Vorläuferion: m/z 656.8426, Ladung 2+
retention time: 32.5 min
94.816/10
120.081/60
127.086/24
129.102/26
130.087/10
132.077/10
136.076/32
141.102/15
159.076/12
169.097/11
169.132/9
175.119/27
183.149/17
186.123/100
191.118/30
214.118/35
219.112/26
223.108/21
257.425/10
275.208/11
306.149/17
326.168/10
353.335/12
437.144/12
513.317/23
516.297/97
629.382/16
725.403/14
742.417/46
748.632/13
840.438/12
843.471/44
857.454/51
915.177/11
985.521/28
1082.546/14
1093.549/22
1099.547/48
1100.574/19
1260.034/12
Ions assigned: 175.119 is y(1) +R; 516.297 is y(4) +PIM; 629.382 is y(5) +L; 857.454 is y(7) +NN; 985.521 is y(8) +Q; 1099.547 is y(9) +N; 214.118 is b(2) +NV; 840.438 is y(7)-NH3; 1082.546 is y(9)-NH3; 186.123 is a(2)
Candidate sequences:
1) NVNQNNLPIMR - 0.99
Chemical formula: C54H93N19O17S
Mass error: -0.8 ppm
Explained intensity: 42%
Cleavages seen: 6 of 10
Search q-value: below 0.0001
Source protein: Allergen Cr-PI (LOC103514781, A0A1S4EI64)
Neutral mass: 1311.671 Da
Order taken from the database: N1-V2, P8-M10

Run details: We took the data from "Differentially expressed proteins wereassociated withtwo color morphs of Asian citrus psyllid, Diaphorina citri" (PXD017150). Species: Diaphorina citri. Digestion was done with trypsin. The mass spectrometer used for acquisition was Q Exactive.